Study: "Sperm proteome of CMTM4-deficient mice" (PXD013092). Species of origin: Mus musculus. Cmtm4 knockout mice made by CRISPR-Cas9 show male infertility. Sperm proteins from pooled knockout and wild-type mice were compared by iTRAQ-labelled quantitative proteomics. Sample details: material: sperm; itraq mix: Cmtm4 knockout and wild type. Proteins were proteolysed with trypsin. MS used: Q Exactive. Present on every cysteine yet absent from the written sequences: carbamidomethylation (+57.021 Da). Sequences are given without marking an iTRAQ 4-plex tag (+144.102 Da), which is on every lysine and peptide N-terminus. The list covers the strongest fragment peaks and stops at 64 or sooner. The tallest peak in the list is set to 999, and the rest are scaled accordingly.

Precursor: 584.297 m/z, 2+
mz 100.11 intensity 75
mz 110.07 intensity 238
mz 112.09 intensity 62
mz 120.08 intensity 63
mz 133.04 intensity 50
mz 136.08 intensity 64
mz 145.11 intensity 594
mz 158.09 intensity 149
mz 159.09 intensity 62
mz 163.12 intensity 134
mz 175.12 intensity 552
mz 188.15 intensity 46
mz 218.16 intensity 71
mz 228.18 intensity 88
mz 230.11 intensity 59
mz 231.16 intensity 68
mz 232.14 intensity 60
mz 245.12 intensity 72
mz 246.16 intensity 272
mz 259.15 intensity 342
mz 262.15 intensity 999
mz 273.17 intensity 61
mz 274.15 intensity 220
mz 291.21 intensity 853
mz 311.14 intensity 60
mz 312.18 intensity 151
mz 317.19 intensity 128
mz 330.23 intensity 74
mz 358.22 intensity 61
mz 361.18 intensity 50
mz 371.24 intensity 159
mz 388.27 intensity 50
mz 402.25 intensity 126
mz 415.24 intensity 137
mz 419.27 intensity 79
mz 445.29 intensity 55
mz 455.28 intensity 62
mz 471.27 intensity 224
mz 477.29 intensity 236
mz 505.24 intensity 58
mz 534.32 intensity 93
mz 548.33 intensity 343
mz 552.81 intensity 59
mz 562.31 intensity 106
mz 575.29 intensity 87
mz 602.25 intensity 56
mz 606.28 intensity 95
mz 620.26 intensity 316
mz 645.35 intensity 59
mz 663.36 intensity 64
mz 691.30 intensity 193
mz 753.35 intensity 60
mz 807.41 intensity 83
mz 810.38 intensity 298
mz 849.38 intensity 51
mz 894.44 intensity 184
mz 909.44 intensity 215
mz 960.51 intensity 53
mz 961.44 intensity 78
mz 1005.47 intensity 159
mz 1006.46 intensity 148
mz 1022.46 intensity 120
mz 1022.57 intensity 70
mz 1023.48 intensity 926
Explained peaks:
291.21: y1
477.29: y2
548.33: y3
663.36: y4
807.41: y6
894.44: y7
274.15: b1
361.18: b2
505.24: b4
620.26: b5
691.30: b6
645.35: y4-18
602.25: b5-18
246.16: a1
575.29: parent-18^2+
159.09: imm W
145.11: whole tag
Call: ESGSDAWK
How sure: 90%
Modifications: only the fixed ones
Formula: C45[13C]6H78N12[15N]2O17
Calculated mass: 1166.5811 Da
Share of listed intensity explained: 34%
Cleavages seen: 6 of 7
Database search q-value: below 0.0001
Protein match: Alpha-aminoadipic semialdehyde dehydrogenase (Aldh7a1, Q9DBF1)
Protein positions: 507-514
Species: Mus musculus
Precursor neutral mass: 1166.579 Da
Stretches of unproven order: G3-S4
Another precursor seems to contribute: NVGFTQDSR (2+, m/z 584.30): y1 175.12, y2 262.15, b2 358.22, b3 415.24, b4 562.31, y5 606.28, y6 753.35, y7 810.38, y8 909.44